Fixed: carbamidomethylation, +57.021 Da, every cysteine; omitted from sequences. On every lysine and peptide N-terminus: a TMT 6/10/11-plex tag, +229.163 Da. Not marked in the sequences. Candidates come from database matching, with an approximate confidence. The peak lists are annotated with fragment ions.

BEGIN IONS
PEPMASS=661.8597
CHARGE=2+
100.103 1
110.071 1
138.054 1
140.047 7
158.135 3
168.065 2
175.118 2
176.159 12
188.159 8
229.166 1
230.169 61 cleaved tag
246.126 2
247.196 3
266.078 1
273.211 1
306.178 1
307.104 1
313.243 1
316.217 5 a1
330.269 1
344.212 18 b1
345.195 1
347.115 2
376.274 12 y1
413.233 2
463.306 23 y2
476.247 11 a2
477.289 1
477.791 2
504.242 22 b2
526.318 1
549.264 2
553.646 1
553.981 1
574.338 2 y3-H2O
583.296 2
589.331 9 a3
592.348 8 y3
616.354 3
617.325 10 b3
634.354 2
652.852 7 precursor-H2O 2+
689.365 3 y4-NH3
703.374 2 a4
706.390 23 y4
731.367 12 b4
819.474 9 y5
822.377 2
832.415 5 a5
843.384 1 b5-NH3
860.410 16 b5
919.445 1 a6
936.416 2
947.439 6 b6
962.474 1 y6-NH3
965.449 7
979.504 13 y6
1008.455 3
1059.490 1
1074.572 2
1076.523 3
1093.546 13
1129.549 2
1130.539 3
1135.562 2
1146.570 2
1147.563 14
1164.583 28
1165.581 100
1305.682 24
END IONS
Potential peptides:
* NCINESK - 99%
Monoisotopic mass: 1321.7066 Da
Intensity explained: 50%
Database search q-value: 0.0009
Neutral mass: 1321.705 Da
Residues the ladder does not order: none

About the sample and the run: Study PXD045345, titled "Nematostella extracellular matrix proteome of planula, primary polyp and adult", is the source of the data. Taxonomy: Nematostella vectensis. Conditions of this sample: material: decellularized mesoglea (extracellular matrix). Digestion protease: trypsin. MS/MS acquired on Q Exactive.